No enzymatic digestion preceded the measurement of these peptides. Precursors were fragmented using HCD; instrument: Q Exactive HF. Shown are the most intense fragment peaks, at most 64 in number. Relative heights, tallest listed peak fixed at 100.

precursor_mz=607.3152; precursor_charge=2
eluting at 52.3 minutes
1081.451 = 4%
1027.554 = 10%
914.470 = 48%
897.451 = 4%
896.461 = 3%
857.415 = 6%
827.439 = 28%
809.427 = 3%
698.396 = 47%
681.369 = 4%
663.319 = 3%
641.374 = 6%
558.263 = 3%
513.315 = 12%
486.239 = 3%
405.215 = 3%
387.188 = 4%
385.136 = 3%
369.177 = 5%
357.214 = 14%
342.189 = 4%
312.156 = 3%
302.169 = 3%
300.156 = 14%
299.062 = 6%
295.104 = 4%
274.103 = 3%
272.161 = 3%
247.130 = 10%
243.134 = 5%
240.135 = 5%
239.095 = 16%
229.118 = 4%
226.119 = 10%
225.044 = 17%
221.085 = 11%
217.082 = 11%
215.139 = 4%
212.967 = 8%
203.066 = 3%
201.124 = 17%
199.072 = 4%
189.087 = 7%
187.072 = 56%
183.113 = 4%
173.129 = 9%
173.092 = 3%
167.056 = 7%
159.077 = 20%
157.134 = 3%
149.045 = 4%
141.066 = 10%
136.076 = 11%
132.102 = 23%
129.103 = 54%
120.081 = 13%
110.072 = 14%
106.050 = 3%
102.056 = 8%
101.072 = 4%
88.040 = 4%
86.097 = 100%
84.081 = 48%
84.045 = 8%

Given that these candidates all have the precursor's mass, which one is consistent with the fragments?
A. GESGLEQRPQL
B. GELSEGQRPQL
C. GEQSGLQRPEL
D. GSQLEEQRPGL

Option B: GELSEGQRPQL. Matched b and y fragment ions: 8 for A, 12 for B, 3 for C and 1 for D.

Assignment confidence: 99%
Labelled peaks: 84.045 E-H2O immonium, 86.097 L/I immonium, 101.072 Q immonium, 102.056 E immonium, 132.102 y1, 159.077 a2, 173.129 int(LS-CO), 183.113 int(LS-H2O), 187.072 b2, 189.087 int(SE-CO), 199.072 int(SE-H2O), 201.124 int(LS), 217.082 int(SE), 226.119 int(PQ), 243.134 y2-NH3, 272.161 a3, 274.103 int(SEG), 300.156 b3, 342.189 int(GQR), 357.214 y3, 369.177 b4-H2O, 387.188 b4, 405.215 y7-H2O^2, 513.315 y4, 641.374 y5, 681.369 y6-NH3, 698.396 y6, 809.427 y7-H2O, 827.439 y7, 857.415 b8, 896.461 y8-H2O, 897.451 y8-NH3, 914.470 y8, 1027.554 y9